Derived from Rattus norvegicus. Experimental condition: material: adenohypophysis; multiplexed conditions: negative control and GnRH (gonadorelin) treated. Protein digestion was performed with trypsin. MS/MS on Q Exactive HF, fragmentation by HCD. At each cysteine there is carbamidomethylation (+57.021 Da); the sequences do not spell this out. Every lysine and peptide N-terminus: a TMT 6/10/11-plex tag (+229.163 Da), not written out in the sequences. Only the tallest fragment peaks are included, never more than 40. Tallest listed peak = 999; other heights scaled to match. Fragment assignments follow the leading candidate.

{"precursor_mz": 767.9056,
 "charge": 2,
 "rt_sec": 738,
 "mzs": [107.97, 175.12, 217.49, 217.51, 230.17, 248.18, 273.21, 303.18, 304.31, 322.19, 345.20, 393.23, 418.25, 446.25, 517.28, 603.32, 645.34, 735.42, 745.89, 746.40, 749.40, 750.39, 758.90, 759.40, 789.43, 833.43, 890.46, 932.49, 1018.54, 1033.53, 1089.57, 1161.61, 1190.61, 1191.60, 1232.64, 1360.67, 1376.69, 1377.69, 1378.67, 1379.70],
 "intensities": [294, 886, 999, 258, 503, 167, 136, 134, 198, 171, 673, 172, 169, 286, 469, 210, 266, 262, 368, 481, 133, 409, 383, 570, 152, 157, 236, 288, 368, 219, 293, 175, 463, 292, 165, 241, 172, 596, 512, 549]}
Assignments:
175.12 → y1
230.17 → tag ion
303.18 → y2
345.20 → b1
418.25 → a2
446.25 → b2
517.28 → b3
603.32 → y5
645.34 → b4
746.40 → b5
758.90 → p-H2O++
759.40 → p-NH3++
789.43 → y7
833.43 → b6
890.46 → y8
932.49 → b7
1018.54 → y9
1033.53 → b8
1089.57 → y10
1161.61 → b9
1190.61 → y11
1232.64 → b10
1360.67 → b11
Candidates:
* DTAQTSVTQAQR (high, 99%)
Precursor error: +1.1 ppm
Matched intensity: 58%
Protein: Nuclear mitotic apparatus protein 1 (Numa1, F1LW91)
Residues: 626-637
Organism: Rattus norvegicus